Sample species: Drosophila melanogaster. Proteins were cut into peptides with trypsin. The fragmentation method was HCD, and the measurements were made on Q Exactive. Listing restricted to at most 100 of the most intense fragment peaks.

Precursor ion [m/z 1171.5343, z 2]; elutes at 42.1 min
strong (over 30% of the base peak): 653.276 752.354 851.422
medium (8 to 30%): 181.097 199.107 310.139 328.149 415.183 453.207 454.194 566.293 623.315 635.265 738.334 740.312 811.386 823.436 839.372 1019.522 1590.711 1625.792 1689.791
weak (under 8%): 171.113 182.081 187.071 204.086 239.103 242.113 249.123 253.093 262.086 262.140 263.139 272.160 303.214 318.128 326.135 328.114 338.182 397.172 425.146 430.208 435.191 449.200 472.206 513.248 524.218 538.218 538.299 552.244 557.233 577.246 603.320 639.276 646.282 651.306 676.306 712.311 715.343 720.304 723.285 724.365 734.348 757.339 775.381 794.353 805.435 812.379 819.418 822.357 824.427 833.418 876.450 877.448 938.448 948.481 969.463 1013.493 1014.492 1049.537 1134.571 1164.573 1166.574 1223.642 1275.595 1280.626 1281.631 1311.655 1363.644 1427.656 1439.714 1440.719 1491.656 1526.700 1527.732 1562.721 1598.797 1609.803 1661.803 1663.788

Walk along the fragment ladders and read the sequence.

In neutral form, the 2+ precursor at m/z 1171.5343 has a mass of 2341.054 Da.

Series: y; read from: C-terminus; start: water plus a proton (19.018):
y1 182.081: +163.063 = Y
y2 239.103: +57.022 = G
y3 326.135: +87.032 = S
y? 653.276: +327.141 = a gap (residues unknown)
y? 1491.656: +838.380 = a gap (residues unknown)
Beyond the last y ion, up to the whole peptide (MH+): 850.41 = a gap (residues unknown)

b series, read from the N-terminus, starting from a proton (1.007):
b? 338.182: +337.175 = a gap (residues unknown)
b? 453.207: +115.025 = D
b? 566.293: +113.086 = L/I
b? 623.315: +57.022 = G
b? 752.354: +129.039 = E
b? 851.422: +99.068 = V
b? 948.481: +97.059 = P
b? 1019.522: +71.041 = A
b? 1166.574: +147.052 = F
b? 1280.626: +114.052 = N
b? 1427.656: +147.030 = M(+15.99)
b? 1590.711: +163.055 = Y
b? 1689.791: +99.080 = V

Together the steps give <gap 337.175>DLGEVPAFNM(+15.99)YV<gap 327.141>SGY, with each open stretch written as its mass. Read L as L or I.

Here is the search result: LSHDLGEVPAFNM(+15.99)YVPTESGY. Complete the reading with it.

The gap of 337.175 is LSH, calculated 337.175.
The gap of 327.141 is PTE, calculated 327.143.
The whole peptide comes to 2341.057 Da, against 2341.054 measured.

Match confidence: 99%
Fragment matches:
int LG	171.113
int PT-H2O	181.097
y1	182.081
int GE	187.071
int PT	199.107
y2	239.103
int HD	253.093
int NM(+15.99)	262.086
int YV	263.139
int PTE-H2O	310.139
int TES	318.128
y3	326.135
int PTE	328.149
b3	338.182
int DLGE	415.183
int NM(+15.99)Y	425.146
int PAFN	430.208
b4-H2O	435.191
b4	453.207
int PTESG	472.206
int NM(+15.99)YV	524.218
y5-H2O	538.218
a5	538.299
b5	566.293
int PAFNM(+15.99)	577.246
b6	623.315
y6-H2O	635.265
y6	653.276
a7	724.365
b7-H2O	734.348
b7	752.354
b8-H2O	833.418
b8	851.422
b9	948.481
b10	1019.522
b11	1166.574
b12	1280.626
b12 isotope	1281.631
b13	1427.656
y13	1491.656
a14	1562.721
b14	1590.711
b15-CH4SO	1625.792
a15	1661.803
b15	1689.791